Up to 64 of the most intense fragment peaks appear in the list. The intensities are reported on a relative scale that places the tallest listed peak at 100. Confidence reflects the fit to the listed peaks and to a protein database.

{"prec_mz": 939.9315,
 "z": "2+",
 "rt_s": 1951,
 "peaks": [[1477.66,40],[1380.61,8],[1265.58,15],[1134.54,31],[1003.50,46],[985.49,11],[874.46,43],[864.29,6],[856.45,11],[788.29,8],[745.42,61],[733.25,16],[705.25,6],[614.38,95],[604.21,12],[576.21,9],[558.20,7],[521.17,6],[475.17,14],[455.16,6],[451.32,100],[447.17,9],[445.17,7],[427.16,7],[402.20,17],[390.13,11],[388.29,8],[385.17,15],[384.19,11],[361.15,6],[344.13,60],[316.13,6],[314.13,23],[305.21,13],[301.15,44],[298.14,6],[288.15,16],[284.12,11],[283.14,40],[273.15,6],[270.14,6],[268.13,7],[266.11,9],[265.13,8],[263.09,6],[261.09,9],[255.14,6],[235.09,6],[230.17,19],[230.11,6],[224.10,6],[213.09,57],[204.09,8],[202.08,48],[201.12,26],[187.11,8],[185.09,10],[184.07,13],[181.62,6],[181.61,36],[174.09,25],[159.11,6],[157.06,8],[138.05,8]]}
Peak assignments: 451.32 = y1, 614.38 = y2, 745.42 = y3, 874.46 = y4, 1003.50 = y5, 1134.54 = y6, 1265.58 = y7, 1380.61 = y8, 1477.66 = y9, 202.08 = b2, 301.15 = b3, 402.20 = b4, 856.45 = y4-H2O, 985.49 = y5-H2O, 184.07 = b2-H2O, 283.14 = b3-H2O, 284.12 = b3-NH3, 384.19 = b4-H2O, 385.17 = b4-NH3, 174.09 = a2, 273.15 = a3, 159.11 = int. SV-CO, 185.09 = int. PD-CO, 187.11 = int. SV, 201.12 = int. VT, 213.09 = int. PD, 235.09 = int. MM-CO, 261.09 = int. ME, 263.09 = int. MM, 270.14 = int. SVT-H2O, 288.15 = int. SVT, 314.13 = int. TPD, 344.13 = int. PDM, 390.13 = int. MEE, 445.17 = int. TPDM, 475.17 = int. PDMM, 521.17 = int. MMEE, 604.21 = int. PDMME, 733.25 = int. PDMMEE, 305.21 = whole tag
Best match: NSVTPDMMEEMYK[+304.2071]
Probability: 0.99
Modifications: a TMTpro tag on K13
Calculated mass: 1877.8534 Da
Precursor error: -2.6 ppm
Matched intensity: 83%
Bonds covered: 11 of 12
Protein match: Large ribosomal subunit protein uL18 (RPL5, P46777)
Position in protein: 229-241
Precursor neutral mass: 1877.848 Da
Residues whose order the peaks leave open: N1-S2

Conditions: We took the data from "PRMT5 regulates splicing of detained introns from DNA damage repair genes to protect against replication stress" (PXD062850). The sample material stems from Homo sapiens. Urea lysis, reduction and alkylation, chloroform-methanol precipitation, LysC/trypsin digestion, TMT labelling, basic pH reversed-phase fractionation (96 concatenated to 24, 12 analysed), LC-MS/MS on Orbitrap Eclipse. The sample: material: Merkel cell carcinoma cells. Proteolysis: trypsin. Note that the data were acquired on Orbitrap Eclipse with HCD fragmentation.